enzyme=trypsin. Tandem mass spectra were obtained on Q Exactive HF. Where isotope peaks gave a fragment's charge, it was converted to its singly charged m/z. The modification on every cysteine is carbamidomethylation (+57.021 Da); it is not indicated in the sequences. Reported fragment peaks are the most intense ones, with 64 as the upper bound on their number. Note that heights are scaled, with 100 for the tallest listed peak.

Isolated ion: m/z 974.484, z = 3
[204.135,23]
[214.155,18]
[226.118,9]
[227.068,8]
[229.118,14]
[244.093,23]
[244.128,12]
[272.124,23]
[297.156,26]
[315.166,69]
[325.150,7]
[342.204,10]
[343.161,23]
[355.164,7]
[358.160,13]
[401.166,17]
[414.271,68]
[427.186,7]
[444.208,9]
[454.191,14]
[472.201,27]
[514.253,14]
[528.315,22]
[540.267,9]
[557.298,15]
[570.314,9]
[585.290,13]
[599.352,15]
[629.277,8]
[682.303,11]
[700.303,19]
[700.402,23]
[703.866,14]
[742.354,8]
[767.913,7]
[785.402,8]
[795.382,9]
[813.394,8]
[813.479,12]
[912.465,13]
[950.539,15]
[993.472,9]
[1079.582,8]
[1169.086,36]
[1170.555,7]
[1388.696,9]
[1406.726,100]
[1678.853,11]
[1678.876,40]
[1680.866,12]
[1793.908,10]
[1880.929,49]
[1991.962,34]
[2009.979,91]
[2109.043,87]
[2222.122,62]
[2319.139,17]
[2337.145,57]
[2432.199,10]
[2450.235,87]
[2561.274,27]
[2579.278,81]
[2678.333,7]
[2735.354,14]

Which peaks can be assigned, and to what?
204.14: y2, 414.27: y4, 528.32: y5, 599.35: y6, 700.40: y7, 813.48: y8, 950.54: y9, 1079.58: y10, 1406.73: y13, 703.87: y13^2, 767.91: y14^2, 1678.88: y16, 1793.91: y17, 1880.93: y18, 2009.98: y19, 2109.04: y20, 2222.12: y21, 2337.15: y22, 1169.09: y22^2, 2450.24: y23, 2579.28: y24, 2678.33: y25, 2735.35: y26, 244.09: b3, 343.16: b4, 472.20: b5, 585.29: b6, 700.30: b7, 813.39: b8, 912.47: b9, 1388.70: y13-18, 1991.96: y19-18, 2319.14: y22-18, 2432.20: y23-18, 2561.27: y24-18, 227.07: b3-17, 325.15: b4-18, 454.19: b5-18, 682.30: b7-18, 795.38: b8-18, 315.17: a4, 444.21: a5, 785.40: a8, 229.12: internal VE, 272.12: internal N(deam)GV, 342.20: internal VEL, 358.16: internal ELD, 401.17: internal N(deam)GVE

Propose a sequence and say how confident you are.
AN(deam)GVELDLVESDGSKPTEEHLTANPLGK
Confidence: 95%

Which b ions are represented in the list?
b3, b4, b5, b6, b7, b8 and b9.

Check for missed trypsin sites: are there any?
No site was missed.

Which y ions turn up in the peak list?
y2, y4, y5, y6, y7, y8, y9, y10, y13, y14, y16, y17, y18, y19, y20, y21, y22, y23, y24, y25 and y26.